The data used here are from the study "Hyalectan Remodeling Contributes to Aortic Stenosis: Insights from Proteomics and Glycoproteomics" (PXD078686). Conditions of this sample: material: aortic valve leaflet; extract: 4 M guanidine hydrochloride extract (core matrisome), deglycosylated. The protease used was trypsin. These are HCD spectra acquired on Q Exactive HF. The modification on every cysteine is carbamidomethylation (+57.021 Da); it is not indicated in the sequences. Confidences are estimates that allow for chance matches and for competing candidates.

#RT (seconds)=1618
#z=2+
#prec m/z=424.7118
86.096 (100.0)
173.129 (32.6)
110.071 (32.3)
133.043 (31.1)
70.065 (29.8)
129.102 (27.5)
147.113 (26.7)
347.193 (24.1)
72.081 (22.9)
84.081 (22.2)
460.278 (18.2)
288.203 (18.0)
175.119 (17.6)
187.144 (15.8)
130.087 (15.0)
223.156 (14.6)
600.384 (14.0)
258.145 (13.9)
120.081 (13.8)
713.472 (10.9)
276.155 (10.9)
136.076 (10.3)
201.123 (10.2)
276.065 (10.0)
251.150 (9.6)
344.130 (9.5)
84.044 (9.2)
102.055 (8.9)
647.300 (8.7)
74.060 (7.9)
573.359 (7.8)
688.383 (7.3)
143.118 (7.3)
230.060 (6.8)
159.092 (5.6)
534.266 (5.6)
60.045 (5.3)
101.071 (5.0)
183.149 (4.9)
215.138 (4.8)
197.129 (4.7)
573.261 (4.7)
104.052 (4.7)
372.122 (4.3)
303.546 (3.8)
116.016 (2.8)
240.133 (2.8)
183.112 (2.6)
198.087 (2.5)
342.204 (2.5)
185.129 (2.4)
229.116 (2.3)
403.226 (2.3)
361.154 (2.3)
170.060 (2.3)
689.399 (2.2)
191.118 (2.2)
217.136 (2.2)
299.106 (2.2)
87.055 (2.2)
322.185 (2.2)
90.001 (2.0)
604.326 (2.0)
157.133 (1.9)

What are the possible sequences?
CN[Deamidated]LLAEK
ID confidence: secure, 99%

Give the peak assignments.
84.044: imm E-H2O | 84.081: imm K-NH3 | 86.096: imm L/I | 102.055: imm E | 129.102: y1-H2O | 130.087: y1-NH3 | 133.043: a1 | 147.113: y1 | 258.145: y2-H2O | 276.065: b2 | 276.155: y2 | 342.204: N[Deamidated]LL internal | 347.193: y3 | 361.154: a3 | 372.122: b3-NH3 | 460.278: y4 | 573.261: b5 | 573.359: y5 | 688.383: y6

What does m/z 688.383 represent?
The peak at m/z 688.383 comes from y6, that is, the last 6 residues (NLLAEK), charge 1+.

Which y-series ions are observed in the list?
y1, y2, y3, y4, y5 and y6.

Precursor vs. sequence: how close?
The mass error is -2.2 ppm, as the calculated m/z is 424.7128.